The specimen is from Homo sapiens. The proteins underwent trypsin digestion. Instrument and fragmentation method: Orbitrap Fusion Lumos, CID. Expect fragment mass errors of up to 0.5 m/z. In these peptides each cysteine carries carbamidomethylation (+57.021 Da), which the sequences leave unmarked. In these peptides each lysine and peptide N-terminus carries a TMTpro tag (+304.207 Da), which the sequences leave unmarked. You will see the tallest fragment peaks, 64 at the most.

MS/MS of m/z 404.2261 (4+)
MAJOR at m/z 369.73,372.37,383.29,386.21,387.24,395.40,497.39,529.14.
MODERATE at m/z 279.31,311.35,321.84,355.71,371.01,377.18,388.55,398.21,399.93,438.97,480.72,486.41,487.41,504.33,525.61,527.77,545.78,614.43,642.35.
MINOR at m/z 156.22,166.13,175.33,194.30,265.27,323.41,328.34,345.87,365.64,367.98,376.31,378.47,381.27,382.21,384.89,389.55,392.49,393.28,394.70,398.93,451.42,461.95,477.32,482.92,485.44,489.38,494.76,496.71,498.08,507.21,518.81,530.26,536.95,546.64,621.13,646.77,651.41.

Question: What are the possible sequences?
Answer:
1. AGAPHALAPHPDR | 0.99

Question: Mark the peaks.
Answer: 497.39 = b8++, 369.73 = b5++, 371.01 = y10+++, 399.93 = prec-H2O++++, 504.33 = b3, 545.78 = b9++, 438.97 = y8++, 614.43 = b10++, 311.35 = y5++, 461.95 = b7++, 376.31 = b1

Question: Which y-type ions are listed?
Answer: y5, y8 and y10.